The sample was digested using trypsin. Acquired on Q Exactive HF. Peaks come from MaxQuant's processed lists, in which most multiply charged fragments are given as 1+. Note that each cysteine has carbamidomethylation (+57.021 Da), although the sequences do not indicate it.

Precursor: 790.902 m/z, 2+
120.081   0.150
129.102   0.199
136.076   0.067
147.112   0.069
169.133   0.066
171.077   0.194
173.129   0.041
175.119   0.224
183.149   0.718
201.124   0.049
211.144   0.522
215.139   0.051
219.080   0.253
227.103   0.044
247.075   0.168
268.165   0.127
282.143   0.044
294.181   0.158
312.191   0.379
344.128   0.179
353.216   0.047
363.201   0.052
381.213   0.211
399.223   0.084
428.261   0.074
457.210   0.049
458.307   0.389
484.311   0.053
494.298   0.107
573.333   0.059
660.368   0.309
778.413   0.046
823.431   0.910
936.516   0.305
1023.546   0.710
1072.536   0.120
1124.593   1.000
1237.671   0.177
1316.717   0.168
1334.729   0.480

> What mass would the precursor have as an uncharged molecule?
1579.789 Da [(m/z − 1.00728) × 2].

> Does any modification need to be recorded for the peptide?
No, there is none to report.

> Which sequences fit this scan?
* DMPLTSIYSDGILR	firm, 99%

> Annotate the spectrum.
175.119: y1
458.307: y4
573.333: y5
660.368: y6
823.431: y7
936.516: y8
1023.546: y9
1124.593: y10
1237.671: y11
1334.729: y12
247.075: b2
344.128: b3
457.210: b4
1316.717: y12-H2O
219.080: a2
173.129: int SI-CO
183.149: int PL-CO
201.124: int SI
211.144: int PL
215.139: int LT
294.181: int PLT-H2O
312.191: int PLT
399.223: int PLTS
136.076: imm Y

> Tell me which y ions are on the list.
y1, y4, y5, y6, y7, y8, y9, y10, y11 and y12.

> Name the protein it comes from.
Puromycin-sensitive aminopeptidase (LOC100838708, A0A0Q3F8V4), residues 600 to 613.

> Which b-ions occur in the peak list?
b2, b3 and b4.